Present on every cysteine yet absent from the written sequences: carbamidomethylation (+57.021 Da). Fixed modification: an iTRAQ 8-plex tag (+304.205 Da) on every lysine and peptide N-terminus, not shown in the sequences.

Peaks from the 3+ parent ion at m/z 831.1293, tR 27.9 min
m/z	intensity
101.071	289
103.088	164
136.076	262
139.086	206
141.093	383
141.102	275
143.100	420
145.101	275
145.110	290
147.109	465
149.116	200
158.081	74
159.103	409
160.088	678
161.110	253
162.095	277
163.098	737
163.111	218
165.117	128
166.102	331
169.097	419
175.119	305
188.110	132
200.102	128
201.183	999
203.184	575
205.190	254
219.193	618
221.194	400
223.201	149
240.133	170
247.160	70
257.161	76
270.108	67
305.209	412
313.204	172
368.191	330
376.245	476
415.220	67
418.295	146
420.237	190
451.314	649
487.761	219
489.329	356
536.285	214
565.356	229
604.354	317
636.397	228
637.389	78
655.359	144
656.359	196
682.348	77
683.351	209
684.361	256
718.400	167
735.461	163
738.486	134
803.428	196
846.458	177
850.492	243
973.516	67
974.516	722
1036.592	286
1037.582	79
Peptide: AIN[Deamidated]NQQPAAQISVDVANK selected as M+1
Match probability: 85%
Lower-ranked matches: none
Modifications: deamidation on N3
Calculated mass: 2489.3699 Da
Explained intensity: 29%
Cleavages seen: 12 of 17
Protein: HMA domain-containing protein (MAE_18090, B0JWF1)
Organism: Microcystis aeruginosa
Observed mass: 2490.366 Da (M+1 peak)
Fragment assignments:
101.071: imm. Q
240.133: int(PAA)
305.209: intact tag
368.191: int(QPAA)
376.245: b1
451.314: y1
489.329: b2
565.356: y2
604.354: b3
636.397: y3
718.400: b4
735.461: y4
846.458: b5
850.492: y5
974.516: b6
1036.592: y7

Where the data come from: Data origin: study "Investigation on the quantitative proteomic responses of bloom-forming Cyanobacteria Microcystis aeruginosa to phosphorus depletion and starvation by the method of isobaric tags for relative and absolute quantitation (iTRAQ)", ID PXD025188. The biological material was derived from Microcystis aeruginosa. Experimental condition: strain: FACHB-905; material: cells; medium: BG-11 with varied phosphorus; time: 7 days; mixed conditions: phosphorus 5.4 mg/L (2 replicates), 0.054 mg/L (3 replicates), 0 mg/L (3 replicates); fraction: SCX fraction 9. Digested with trypsin. For these measurements the instrument was Q Exactive HF and fragmentation was done by HCD.